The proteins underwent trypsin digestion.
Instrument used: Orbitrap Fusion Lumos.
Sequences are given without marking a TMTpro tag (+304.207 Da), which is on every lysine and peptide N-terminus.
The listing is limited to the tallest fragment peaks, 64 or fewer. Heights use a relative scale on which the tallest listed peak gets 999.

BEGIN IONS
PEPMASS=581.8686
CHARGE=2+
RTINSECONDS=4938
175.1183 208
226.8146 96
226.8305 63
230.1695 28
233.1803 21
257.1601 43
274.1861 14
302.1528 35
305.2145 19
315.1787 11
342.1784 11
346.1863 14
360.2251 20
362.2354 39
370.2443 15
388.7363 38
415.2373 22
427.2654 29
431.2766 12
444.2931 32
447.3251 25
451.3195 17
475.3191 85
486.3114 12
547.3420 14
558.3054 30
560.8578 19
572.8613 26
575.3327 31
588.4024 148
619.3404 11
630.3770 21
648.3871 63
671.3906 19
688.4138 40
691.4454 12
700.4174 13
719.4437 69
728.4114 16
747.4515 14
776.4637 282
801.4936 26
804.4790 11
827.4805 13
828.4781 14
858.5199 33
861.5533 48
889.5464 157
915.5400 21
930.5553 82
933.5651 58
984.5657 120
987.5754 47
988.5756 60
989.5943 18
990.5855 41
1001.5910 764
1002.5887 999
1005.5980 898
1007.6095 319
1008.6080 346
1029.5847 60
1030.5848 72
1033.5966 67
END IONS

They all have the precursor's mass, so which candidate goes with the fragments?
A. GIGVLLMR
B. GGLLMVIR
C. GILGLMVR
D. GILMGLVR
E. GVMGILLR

Option D.

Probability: 99%
Peak identities: 175.12 = y1 | 257.16 = y2-NH3 | 274.19 = y2 | 302.15 = internal LMG | 305.21 = intact tag | 362.24 = b1 | 370.24 = y3-NH3 | 415.24 = internal ILMG | 427.27 = y4-NH3 | 444.29 = y4 | 447.33 = a2 | 475.32 = b2 | 558.31 = y5-NH3 | 572.86 = p-H2O(2+) | 575.33 = y5 | 588.40 = b3 | 671.39 = y6-NH3 | 688.41 = y6 | 691.45 = a4 | 719.44 = b4 | 776.46 = b5 | 801.49 = y7 | 861.55 = a6 | 889.55 = b6